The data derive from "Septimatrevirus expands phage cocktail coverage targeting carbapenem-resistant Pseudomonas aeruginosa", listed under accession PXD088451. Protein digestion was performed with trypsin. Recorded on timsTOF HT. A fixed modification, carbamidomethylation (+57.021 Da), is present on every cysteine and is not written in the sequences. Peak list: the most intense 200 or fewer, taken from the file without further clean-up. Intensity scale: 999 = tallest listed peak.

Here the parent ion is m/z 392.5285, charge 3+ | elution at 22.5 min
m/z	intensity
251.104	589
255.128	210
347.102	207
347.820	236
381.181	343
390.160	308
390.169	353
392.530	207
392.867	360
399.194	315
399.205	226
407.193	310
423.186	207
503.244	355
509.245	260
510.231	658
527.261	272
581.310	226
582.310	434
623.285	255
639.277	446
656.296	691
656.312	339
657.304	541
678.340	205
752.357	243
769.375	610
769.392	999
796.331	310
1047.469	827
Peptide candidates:
1) KDYLEQHDK 0.99
PTMs: none
Formula: C51H78N14O18
Calculated mass: 1174.5619 Da
Precursor error: +1.5 ppm
Cleavages seen: 5 of 8
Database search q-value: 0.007
Measured neutral mass: 1174.564 Da
Fragment annotation: y4-H2O^2+ 255.128, y3-H2O 381.181, b3-NH3 390.169, parent^3+ 392.530, y3 399.194, b3 407.193, b4-NH3 503.244, y4-H2O 509.245, y4-NH3 510.231, y4 527.261, y5-NH3 639.277, y5 656.296, y5 isotope 657.304, y6-NH3 752.357, y6 769.392, y8 1047.469